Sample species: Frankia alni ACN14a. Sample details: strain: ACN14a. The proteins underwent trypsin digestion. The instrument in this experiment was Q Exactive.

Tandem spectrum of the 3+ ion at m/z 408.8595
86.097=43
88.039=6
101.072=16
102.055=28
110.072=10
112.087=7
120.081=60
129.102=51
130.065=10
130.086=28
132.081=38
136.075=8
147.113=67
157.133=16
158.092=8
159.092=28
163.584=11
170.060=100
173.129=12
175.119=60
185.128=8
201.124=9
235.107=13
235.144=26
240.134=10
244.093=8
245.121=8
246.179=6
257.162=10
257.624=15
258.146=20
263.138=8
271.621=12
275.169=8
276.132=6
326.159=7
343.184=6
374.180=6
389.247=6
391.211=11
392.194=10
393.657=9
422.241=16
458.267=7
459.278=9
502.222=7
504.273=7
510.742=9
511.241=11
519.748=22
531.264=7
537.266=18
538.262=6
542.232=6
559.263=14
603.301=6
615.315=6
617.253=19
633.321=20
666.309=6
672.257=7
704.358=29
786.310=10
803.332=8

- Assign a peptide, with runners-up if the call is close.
  WRSEEDFQK - 0.99

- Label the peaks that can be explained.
  imm(D) = 88.04, imm(Q) = 101.07, imm(E) = 102.06, imm(R-NH3) = 112.09, imm(F) = 120.08, y1-H2O = 129.10, y1-NH3 = 130.09, y1 = 147.11, imm(W) = 159.09, b2-NH3 2+ = 163.58, y2-H2O = 257.16, y2-NH3 = 258.15, b4-NH3 2+ = 271.62, y2 = 275.17, b2-NH3 = 326.16, b2 = 343.18, b6-NH3 2+ = 393.66, y3 = 422.24, y8-H2O 2+ = 510.74, y8-H2O 2+ 13C = 511.24, y8 2+ = 519.75, a4 = 531.26, y4 = 537.27, b4-NH3 = 542.23, b4 = 559.26, y5 = 666.31, b6-NH3 = 786.31, b6 = 803.33

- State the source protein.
  PE-PGRS family protein PE_PGRS54 (FRAAL6064, Q0RCY6), residues 90 to 98.